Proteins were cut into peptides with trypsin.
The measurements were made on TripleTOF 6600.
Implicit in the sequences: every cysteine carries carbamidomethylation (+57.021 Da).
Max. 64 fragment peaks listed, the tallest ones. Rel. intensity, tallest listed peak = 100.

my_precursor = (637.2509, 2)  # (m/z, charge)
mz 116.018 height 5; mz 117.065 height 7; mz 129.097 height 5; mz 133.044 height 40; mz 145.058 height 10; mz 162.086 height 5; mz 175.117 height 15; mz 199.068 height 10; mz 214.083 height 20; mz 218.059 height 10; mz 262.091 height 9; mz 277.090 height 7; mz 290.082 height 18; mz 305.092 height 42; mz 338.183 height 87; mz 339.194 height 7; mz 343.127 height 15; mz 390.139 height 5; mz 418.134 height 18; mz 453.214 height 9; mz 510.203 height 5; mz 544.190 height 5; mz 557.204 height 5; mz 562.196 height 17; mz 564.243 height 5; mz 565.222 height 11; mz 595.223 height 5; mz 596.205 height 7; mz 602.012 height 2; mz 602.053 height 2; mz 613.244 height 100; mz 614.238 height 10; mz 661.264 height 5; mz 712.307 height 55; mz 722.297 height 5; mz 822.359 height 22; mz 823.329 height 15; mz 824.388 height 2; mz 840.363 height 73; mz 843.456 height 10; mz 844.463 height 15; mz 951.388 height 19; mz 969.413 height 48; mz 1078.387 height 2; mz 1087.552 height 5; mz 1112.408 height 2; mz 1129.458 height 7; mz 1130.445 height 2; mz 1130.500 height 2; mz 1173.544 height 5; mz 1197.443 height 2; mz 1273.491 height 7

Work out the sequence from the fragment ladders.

The precursor is at m/z 637.2509, its charge is 2+, and its neutral mass is 1272.487 Da.

y ions: C-terminus first, starting mass water plus a proton (19.018):
y1 175.117: +156.099 = R
y2 338.183: +163.066 = Y
y3 453.214: +115.031 = D
y4 613.244: +160.030 = C(+57.02)
y5 712.307: +99.063 = V
y6 840.363: +128.056 = Q
y7 969.413: +129.050 = E
y8 1129.458: +160.045 = C(+57.02)
Delta mass, final y ion to intact peptide (MH+): 144.04 = a gap consistent with G + S

Starting from a proton (1.007), the b series reads from the N-terminus:
b2 145.058: +144.051 = a gap consistent with G + S
b3 305.092: +160.034 = C(+57.02)
b5 562.196: +257.104 = a gap consistent with A + W, or E + Q
b6 661.264: +99.068 = V

Together the steps give (144.051 Da)CEQVCDYR, with each open stretch written as its mass.

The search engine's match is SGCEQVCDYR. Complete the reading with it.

SG weighs 144.053, for the gap of 144.051.
Its calculated mass is 1272.486 Da, and the precursor gives 1272.487.

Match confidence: very high, 99%
Identified fragments: 117.065 (a2), 133.044 (imm C(cam)), 145.058 (b2), 175.117 (y1), 218.059 (GC internal), 290.082 (CE internal), 305.092 (b3), 338.183 (y2), 453.214 (y3), 544.190 (b5-H2O), 562.196 (b5), 565.222 (y8²⁺), 595.223 (y4-H2O), 596.205 (y4-NH3), 613.244 (y4), 661.264 (b6), 712.307 (y5), 822.359 (y6-H2O), 823.329 (y6-NH3), 840.363 (y6), 951.388 (y7-H2O), 969.413 (y7), 1112.408 (y8-NH3), 1129.458 (y8), 1273.491 (p)